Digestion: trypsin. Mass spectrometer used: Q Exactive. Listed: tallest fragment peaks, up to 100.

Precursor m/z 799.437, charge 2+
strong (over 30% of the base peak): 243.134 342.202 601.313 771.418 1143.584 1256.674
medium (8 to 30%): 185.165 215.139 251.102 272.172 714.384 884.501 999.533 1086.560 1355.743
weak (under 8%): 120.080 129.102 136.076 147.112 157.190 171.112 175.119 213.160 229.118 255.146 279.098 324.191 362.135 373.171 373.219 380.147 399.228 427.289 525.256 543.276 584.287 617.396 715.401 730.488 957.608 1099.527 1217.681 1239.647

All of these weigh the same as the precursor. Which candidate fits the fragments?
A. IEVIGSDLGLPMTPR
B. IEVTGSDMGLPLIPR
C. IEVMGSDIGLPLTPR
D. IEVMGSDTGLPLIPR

IEVIGSDLGLPMTPR, listed as A. Matching the b and y ions to the spectrum gives 13 for A, 6 for B, 7 for C and 6 for D.

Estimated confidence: very strong
Explained peaks: 175.119 [y1]; 272.172 [y2]; 373.219 [y3]; 601.313 [y5]; 771.418 [y7]; 884.501 [y8]; 999.533 [y9]; 1086.560 [y10]; 1143.584 [y11]; 1256.674 [y12]; 1355.743 [y13]; 243.134 [b2]; 342.202 [b3]; 255.146 [y2-NH3]; 584.287 [y5-NH3]; 1239.647 [y12-NH3]; 324.191 [b3-H2O]; 215.139 [a2]; 171.112 [internal IG]; 185.165 [internal VI-CO]; 213.160 [internal VI]; 229.118 [internal EV]; 373.171 [internal IGSD]